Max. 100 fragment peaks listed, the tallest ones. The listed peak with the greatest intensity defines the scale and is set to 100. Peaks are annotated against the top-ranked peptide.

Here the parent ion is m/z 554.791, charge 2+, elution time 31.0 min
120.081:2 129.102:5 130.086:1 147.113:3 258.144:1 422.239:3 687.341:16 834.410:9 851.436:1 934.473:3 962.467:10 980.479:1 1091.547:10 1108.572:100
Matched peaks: 147.113 = y1 +K, 422.239 = y3 +FQ, 687.341 = b6, 834.410 = b7 +F, 962.467 = b8 +Q, 129.102 = y1-H2O, 130.086 = y1-NH3, 258.144 = y2-NH3, 934.473 = a8, 1108.572 = p, 120.081 = immonium F
Candidates, best first:
1. RLNTSDFQK	good, 90%
PTMs: none | Monoisotopic mass: 1107.5673 Da | Cleavages seen: 3 of 8 | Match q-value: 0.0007 | Protein: Proline-rich AKT1 substrate 1 (AKT1S1, Q96B36) | Protein's organism: Homo sapiens | Neutral mass: 1107.567 Da | Residues the ladder does not order: R1-D6

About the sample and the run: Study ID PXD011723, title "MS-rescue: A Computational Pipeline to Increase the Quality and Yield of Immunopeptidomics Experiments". The biological material was derived from Homo sapiens. A protease was not used on the sample before the peptides were measured. The instrument used was Orbitrap Fusion Lumos.